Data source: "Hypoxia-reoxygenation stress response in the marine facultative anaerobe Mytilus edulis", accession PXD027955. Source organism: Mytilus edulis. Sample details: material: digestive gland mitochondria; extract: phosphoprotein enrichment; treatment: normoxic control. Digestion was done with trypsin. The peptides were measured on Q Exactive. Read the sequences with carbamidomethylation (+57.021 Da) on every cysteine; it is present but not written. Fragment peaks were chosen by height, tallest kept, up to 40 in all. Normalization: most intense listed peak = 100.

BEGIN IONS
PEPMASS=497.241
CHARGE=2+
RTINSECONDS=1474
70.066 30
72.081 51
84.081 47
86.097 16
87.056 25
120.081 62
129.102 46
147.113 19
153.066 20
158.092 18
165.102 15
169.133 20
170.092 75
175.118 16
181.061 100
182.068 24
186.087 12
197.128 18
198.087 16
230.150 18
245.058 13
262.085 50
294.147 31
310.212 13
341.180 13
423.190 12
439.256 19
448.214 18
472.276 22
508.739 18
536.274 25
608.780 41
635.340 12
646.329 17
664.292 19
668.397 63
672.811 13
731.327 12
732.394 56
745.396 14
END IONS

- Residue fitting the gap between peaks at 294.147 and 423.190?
  The step is 129.043; glutamate (E) has residue mass 129.043 and matches it.

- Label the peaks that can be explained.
  - immonium P, 70.066
- immonium V, 72.081
- immonium K-NH3, 84.081
- immonium L/I, 86.097
- a1, 87.056
- y1-H2O, 129.102
- y1, 147.113
- b2-CH4SO, 198.087
- y2-CH4SO, 230.150
- b2-NH3, 245.058
- b2, 262.085
- y2, 294.147
- PVL internal, 310.212
- y3, 423.190
- PVLE internal, 439.256
- y4-CH4SO, 472.276
- y4, 536.274
- y5, 635.340
- y6-CH4SO, 668.397
- y6, 732.394

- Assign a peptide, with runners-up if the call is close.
  1. NM[Oxidation]PVLEM[Oxidation]K, 0.99